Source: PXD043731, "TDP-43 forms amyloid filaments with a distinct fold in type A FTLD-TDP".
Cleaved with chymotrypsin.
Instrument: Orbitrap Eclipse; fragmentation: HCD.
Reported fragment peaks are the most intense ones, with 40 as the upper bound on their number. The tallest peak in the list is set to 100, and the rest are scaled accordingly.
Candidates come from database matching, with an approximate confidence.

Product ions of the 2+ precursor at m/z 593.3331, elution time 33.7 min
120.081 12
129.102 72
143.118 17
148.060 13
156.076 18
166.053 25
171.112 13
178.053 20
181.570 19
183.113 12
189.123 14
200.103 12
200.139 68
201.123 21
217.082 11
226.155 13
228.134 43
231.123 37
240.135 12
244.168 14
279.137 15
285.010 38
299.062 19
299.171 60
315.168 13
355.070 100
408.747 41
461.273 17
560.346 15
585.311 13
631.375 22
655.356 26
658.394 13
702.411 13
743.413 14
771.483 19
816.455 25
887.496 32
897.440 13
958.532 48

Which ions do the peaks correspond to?
y1-H2O = 129.102 | a2 = 200.139 | b3 = 299.171 | y11 = 958.532 | b2 = 228.134 | y10 = 887.496 | y9 = 816.455 | y7 = 631.375 | y2-NH3 = 201.123 | y5 = 461.273 | y6 = 560.346 | int TAAA = 315.168 | y8 = 702.411

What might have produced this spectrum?
NLAANAAVTAAAK [secure]

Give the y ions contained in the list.
y5, y6, y7, y8, y9, y10 and y11.

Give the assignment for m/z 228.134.
mz=228.134; ion=b2; description=the first 2 residues (NL), charge 1+

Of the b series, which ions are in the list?
b2 and b3.

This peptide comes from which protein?
Receptor expression-enhancing protein 2 (REEP2, Q9BRK0), residues 127 to 139.